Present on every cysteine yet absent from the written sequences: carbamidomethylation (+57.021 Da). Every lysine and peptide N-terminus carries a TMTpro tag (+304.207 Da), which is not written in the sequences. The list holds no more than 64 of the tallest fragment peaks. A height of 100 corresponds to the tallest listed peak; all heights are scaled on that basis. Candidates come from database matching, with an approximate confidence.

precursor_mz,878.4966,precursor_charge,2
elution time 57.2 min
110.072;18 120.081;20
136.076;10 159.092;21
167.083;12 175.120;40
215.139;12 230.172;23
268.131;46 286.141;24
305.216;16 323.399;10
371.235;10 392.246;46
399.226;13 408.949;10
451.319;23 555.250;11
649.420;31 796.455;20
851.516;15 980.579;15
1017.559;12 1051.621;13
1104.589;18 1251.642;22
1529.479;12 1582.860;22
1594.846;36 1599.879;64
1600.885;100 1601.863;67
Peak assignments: 175.120 y1+ | 1017.559 y10+ | 1104.589 y11+ | 1251.642 y12+ | 392.246 b1+ | 796.455 b5+ | 980.579 b7+ | 1051.621 b8+ | 120.081 imm F | 159.092 imm W | 305.216 whole tag
First choice: SIFSGIAAWSSVAR
Conf.: almost certain
Also possible: nothing close
Modified residues: only the fixed ones
Chemical formula: C74[13C]7H127N19[15N]2O22
Theoretical neutral mass: 1754.9640 Da
Bond coverage: 8 of 13
Source protein: Metadherin (Mtdh, F6ZSG0)
Measured neutral mass: 1754.979 Da

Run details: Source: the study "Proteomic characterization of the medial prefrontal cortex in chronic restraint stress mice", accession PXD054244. The origin of the sample is Mus musculus. Medial prefrontal cortex lysed in SDS buffer with protease inhibitors, reduced with DTT, alkylated with iodoacetamide, acetone precipitated, digested, TMT labelled; LC-MS/MS on Orbitrap Fusion Lumos. Sample conditions: material: medial prefrontal cortex. The sample was digested using trypsin. The measurements were made on Orbitrap Fusion Lumos.